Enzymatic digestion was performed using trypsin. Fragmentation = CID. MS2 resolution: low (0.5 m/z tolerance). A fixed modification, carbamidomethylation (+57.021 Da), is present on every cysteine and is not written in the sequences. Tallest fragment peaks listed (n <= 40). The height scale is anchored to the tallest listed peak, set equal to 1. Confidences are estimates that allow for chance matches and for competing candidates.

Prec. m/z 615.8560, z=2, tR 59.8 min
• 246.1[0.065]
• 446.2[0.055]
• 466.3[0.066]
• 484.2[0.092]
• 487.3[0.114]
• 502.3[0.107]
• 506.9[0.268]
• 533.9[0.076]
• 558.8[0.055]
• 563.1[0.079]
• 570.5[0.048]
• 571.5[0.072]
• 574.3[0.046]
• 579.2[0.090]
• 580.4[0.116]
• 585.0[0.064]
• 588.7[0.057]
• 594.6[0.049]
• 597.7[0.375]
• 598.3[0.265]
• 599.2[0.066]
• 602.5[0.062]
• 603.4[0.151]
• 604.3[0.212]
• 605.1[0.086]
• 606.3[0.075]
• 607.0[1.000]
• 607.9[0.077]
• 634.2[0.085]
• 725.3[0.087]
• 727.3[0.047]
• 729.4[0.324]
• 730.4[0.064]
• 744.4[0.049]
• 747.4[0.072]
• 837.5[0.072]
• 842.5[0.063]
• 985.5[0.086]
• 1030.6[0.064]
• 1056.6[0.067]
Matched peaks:
- precursor-H2O++, 607.0
- y6, 729.4
- y9-H2O++, 506.9
- y5-H2O, 598.3
- y4, 487.3
- b5, 502.3
- b5-H2O, 484.2
- b9, 985.5
- b10, 1056.6
- y2, 246.1
- y6 M+1, 730.4
- y9, 1030.6
- y7, 842.5
- b7, 744.4
- b7-NH3, 727.3
Leading candidate: ISTSLIEQLAR [near certain]
Modifications: none | Formula: C53H95N15O18 | Monoisotopic mass: 1229.6980 Da | Error: -0.4 ppm | Intensity explained: 54% | Backbone bonds with an ion: 6 of 10 | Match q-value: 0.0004